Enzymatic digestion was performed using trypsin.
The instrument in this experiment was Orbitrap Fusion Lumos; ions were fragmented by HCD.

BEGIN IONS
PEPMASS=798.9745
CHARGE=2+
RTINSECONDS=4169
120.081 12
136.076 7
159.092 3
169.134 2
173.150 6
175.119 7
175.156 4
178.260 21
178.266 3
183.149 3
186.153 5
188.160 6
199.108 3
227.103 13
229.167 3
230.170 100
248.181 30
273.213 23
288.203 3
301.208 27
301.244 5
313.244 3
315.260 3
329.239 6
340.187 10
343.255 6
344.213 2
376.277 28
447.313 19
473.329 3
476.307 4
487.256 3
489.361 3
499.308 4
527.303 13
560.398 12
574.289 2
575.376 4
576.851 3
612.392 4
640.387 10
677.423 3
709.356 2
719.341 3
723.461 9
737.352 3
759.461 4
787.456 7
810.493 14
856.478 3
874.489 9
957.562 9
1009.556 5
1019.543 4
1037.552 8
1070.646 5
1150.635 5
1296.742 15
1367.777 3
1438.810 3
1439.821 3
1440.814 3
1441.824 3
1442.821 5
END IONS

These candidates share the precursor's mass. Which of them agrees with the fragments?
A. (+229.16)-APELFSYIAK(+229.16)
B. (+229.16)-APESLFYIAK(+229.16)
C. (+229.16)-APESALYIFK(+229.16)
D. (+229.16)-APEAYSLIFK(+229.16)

(+229.16)-APELFSYIAK(+229.16), option A. In terms of matched b and y ions, the counts are 15 for A, 11 for B, 5 for C and 5 for D.

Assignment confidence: 99%
Labelled peaks: 120.081 [F immonium] | 136.076 [Y immonium] | 199.108 [PE-CO internal] | 227.103 [PE internal] | 230.170 [intact tag] | 273.213 [a1] | 301.208 [b1] | 340.187 [PEL internal] | 376.277 [y1] | 447.313 [y2] | 487.256 [PELF internal] | 499.308 [a3] | 527.303 [b3] | 560.398 [y3] | 574.289 [PELFS internal] | 612.392 [a4] | 640.387 [b4] | 723.461 [y4] | 737.352 [PELFSY internal] | 759.461 [a5] | 787.456 [b5] | 810.493 [y5] | 856.478 [b6-H2O] | 874.489 [b6] | 957.562 [y6] | 1009.556 [a7] | 1019.543 [b7-H2O] | 1037.552 [b7] | 1070.646 [y7] | 1150.635 [b8] | 1296.742 [y9]